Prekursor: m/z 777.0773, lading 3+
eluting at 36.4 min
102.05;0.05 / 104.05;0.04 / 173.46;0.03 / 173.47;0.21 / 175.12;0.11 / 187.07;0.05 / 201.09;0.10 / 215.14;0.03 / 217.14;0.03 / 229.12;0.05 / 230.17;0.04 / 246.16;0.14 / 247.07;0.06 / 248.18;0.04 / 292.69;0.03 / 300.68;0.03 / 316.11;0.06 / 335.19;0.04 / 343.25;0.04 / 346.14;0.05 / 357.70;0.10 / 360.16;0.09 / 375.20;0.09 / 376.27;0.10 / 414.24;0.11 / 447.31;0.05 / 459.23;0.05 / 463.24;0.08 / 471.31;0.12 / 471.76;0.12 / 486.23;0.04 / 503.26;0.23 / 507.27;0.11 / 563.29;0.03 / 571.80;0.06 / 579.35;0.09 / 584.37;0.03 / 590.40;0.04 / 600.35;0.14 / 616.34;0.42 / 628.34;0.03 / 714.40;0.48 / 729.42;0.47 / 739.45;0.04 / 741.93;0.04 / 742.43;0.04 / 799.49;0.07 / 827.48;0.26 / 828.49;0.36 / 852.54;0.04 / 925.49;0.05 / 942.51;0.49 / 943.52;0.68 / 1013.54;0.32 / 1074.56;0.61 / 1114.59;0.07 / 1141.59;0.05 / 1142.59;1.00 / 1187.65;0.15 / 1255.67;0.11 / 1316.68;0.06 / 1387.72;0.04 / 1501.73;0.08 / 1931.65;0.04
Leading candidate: (+229.16)-LQENIDAEIMDVLIQEAR (99%)
Mods: a TMT 6/10/11-plex tag on the N-terminus; Elemental formula: C97[13C]4H170N25[15N]O34S; Calculated monoisotopic mass: 2328.2198 Da; Error: -4.2 ppm; Protein: Adenylate kinase isoenzyme 6 homolog (CTHT_0028060, G0S7G5); Location: 120-137; Observed mass: 2328.210 Da; Order not shown by the fragments: none
Assignments: 102.05 [Imm-E]; 104.05 [Imm-M]; 175.12 [y1]; 187.07 [int(DA)]; 201.09 [int(AE)]; 229.12 [int(ID)]; 230.17 [whole tag]; 246.16 [y2]; 247.07 [int(MD)]; 316.11 [int(DAE)]; 343.25 [b1]; 346.14 [int(MDV)]; 360.16 [int(IMD)]; 375.20 [y3]; 459.23 [int(IMDV)]; 471.31 [b2]; 486.23 [y4-NH3]; 503.26 [y4]; 600.35 [b3]; 616.34 [y5]; 714.40 [b4]; 729.42 [y6]; 799.49 [a5]; 827.48 [b5]; 828.49 [y7]; 925.49 [b6-NH3]; 942.51 [b6]; 943.52 [y8]; 1013.54 [b7]; 1074.56 [y9]; 1114.59 [a8]; 1142.59 [b8]; 1187.65 [y10]; 1255.67 [b9]; 1316.68 [y11]; 1387.72 [y12]; 1501.73 [b11]

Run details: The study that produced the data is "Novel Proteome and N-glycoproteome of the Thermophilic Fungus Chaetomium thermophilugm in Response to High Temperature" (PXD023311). The specimen is from Thermochaetoides thermophila. Recorded for this sample: strain: CGMCC 3.17990; material: mycelium; medium: CCM medium; time: 3 days growth; temperature: 30, 50 and 55 °C mixed in one TMT set; fraction: 9. Digestion: trypsin. These are HCD spectra acquired on Q Exactive Plus.